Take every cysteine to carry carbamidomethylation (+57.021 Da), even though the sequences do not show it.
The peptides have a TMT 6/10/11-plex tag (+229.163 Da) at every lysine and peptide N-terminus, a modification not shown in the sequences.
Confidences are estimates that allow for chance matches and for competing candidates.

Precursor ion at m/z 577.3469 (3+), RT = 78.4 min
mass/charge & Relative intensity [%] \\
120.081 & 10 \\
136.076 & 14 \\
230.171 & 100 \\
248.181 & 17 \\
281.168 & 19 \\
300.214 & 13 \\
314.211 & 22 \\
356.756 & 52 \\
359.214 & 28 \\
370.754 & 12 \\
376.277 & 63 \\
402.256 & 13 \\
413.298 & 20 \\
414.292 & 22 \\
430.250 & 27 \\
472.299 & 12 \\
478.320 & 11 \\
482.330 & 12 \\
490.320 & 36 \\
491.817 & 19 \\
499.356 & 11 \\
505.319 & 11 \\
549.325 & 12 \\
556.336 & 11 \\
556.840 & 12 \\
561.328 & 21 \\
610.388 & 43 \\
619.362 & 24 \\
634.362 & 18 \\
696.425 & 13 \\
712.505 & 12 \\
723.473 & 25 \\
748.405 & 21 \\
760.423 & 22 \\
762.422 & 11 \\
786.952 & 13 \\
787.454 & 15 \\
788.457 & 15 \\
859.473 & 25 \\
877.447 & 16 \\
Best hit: RLQLLEEENK (0.99)
Molecular formula: C70[13C]8H134N18[15N]2O23
Calculated monoisotopic mass: 1729.0140 Da
Precursor mass error: +2.8 ppm
Intensity explained: 49%
Bond coverage: 8 of 9
Protein match: Mitochondrial fission factor (Mff, Q6PCP5)
Species: Mus musculus
Precursor neutral mass: 1729.019 Da
Order not fixed by the main ion series: R1-L2
Marked peaks:
ion	m/z
cleaved tag	230.171
b3(2+)	314.211
b4(2+)	370.754
y1	376.277
b2-NH3	482.330
y2	490.320
b6(2+)	491.817
b2	499.356
b7(2+)	556.336
b7(2+) 13C	556.840
b3-NH3	610.388
y3	619.362
b4-NH3	723.473
y4	748.405
y5	877.447

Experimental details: The sample was taken from Mus musculus. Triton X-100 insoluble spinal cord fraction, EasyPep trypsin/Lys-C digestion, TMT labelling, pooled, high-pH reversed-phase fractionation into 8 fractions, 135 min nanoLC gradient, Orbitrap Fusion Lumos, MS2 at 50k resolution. Sample conditions: material: spinal cord, Triton X-100 insoluble fraction; extract: 0.5% Triton X-100 insoluble fraction. Cleavage enzyme: trypsin. Acquisition instrument: Orbitrap Fusion Lumos.